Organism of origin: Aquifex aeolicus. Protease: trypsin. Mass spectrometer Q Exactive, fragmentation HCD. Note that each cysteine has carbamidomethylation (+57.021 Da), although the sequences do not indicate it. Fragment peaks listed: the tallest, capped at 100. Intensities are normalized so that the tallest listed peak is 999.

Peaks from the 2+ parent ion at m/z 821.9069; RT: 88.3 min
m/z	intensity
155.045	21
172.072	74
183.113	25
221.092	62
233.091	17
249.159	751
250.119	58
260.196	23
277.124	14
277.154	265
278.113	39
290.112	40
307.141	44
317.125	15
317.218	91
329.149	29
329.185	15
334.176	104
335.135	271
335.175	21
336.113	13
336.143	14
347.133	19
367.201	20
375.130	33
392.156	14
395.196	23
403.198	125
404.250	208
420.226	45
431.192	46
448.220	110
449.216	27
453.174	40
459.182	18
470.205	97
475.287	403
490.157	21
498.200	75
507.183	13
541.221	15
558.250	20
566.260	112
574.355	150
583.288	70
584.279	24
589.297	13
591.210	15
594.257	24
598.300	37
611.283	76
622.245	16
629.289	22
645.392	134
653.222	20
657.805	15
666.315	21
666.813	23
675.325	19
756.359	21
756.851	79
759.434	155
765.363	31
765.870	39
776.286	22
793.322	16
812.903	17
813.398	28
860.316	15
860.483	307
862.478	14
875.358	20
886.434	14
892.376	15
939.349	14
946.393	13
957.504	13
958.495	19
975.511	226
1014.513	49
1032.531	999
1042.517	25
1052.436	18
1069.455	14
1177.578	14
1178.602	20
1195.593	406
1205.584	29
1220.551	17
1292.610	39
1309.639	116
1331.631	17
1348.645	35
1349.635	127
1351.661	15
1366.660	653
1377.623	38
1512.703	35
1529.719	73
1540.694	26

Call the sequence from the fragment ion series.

For precursor m/z 821.9069 and charge 2+: neutral mass 1641.799 Da.

y series, C-terminal end first, starting from the mass of water plus a proton (19.018):
y2 260.196: +241.178 = possibly K + L/I
y3 317.218: +57.022 = G
y4 404.250: +87.032 = S
y5 475.287: +71.037 = A
y6 574.355: +99.068 = V
y7 645.392: +71.037 = A
y8 759.434: +114.042 = N
y9 860.483: +101.049 = T
y10 975.511: +115.028 = D
y11 1032.531: +57.020 = G
y12 1195.593: +163.062 = Y
y13 1309.639: +114.046 = N
y14 1366.660: +57.021 = G
y15 1529.719: +163.059 = Y
What is left from the last y ion to MH+: 113.09 = L/I

b series, N-terminal residue first, counted from a proton (1.007):
b2 277.154: +276.147 = possibly L/I + Y
b3 334.176: +57.022 = G
b4 448.220: +114.044 = N
b5 611.283: +163.063 = Y
b 1069.455: +458.172 = residues not identified by this step

That gives LYGNYGDTNAVASG(241.178 Da); these steps do not settle the rest. I and L are not distinguished.

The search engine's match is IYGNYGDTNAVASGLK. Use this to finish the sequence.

LK weighs 241.179, for the gap of 241.178.
Total: 1641.800 Da calculated, 1641.799 Da from the precursor.

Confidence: 0.99
Assigned peaks: int(GN) 172.072 | int(YG) 221.092 | a2 249.159 | int(NY-CO) 250.119 | y2 260.196 | b2 277.154 | int(NY) 278.113 | y3 317.218 | b3 334.176 | int(YGN) 335.135 | int(GNYG) 392.156 | y4 404.250 | a4 420.226 | b4-NH3 431.192 | b4 448.220 | y5 475.287 | int(YGNY) 498.200 | y6 574.355 | a5 583.288 | y12-H2O++ 589.297 | b5-NH3 594.257 | y12++ 598.300 | b5 611.283 | y7 645.392 | y14-NH3++ 675.325 | y15-H2O++ 756.359 | y15-NH3++ 756.851 | y8 759.434 | y15++ 765.363 | y15++ M+1 765.870 | precursor-H2O++ 812.903 | precursor-NH3++ 813.398 | y9 860.483 | y10-H2O 957.504 | y10 975.511 | y11-H2O 1014.513 | y11 1032.531 | b10-NH3 1052.436 | b10 1069.455 | y12-H2O 1177.578 | y12 1195.593 | y13-NH3 1292.610 | y13 1309.639 | y14-H2O 1348.645 | y14-NH3 1349.635 | y14 1366.660 | y15-NH3 1512.703 | y15 1529.719